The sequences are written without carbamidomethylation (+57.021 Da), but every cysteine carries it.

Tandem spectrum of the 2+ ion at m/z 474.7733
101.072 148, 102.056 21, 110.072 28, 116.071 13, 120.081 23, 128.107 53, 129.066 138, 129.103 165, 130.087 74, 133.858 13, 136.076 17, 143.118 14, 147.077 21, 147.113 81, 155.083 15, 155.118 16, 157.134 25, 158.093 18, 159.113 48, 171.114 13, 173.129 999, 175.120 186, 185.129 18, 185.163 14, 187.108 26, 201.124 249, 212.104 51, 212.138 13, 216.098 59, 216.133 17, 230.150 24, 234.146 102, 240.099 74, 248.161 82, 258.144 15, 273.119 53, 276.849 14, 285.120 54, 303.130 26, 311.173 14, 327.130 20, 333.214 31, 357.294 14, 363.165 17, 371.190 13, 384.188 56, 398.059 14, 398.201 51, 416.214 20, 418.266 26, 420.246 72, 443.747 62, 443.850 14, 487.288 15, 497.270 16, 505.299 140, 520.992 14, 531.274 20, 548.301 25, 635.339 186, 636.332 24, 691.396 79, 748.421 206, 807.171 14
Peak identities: 147.113 y1; 234.146 y2; 333.214 y3; 420.246 y4; 548.301 y5; 635.339 y6; 748.421 y7; 201.124 b2; 129.103 y1-H2O; 130.087 y1-NH3; 216.133 y2-H2O; 531.274 y5-NH3; 173.129 a2; 159.113 int(SV-CO); 187.108 int(SV); 216.098 int(SQ); 285.120 int(SQS-H2O); 303.130 int(SQS); 416.214 int(ISQS); 101.072 imm(Q)
Matches:
1. TVISQSVSK | 99%
Modified residues: none | Elemental formula: C40H73N11O15 | Matched intensity: 62% | Protein match: V-type proton ATPase catalytic subunit A (vma-1, P11592) | Measured neutral mass: 947.532 Da | Residues whose order the peaks leave open: T1-V2

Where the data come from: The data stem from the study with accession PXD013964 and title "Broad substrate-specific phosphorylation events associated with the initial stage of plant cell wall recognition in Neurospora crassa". Organism: Neurospora crassa. Conditions of this sample: strain: FGSC 2489; genotype: wild type; medium: Vogel's salts, pre-grown on 2% sucrose; treatment: cellobiose; dose: 0.5%; time: 2 minute. The protease used was trypsin. Mass spectrometer used: Q Exactive.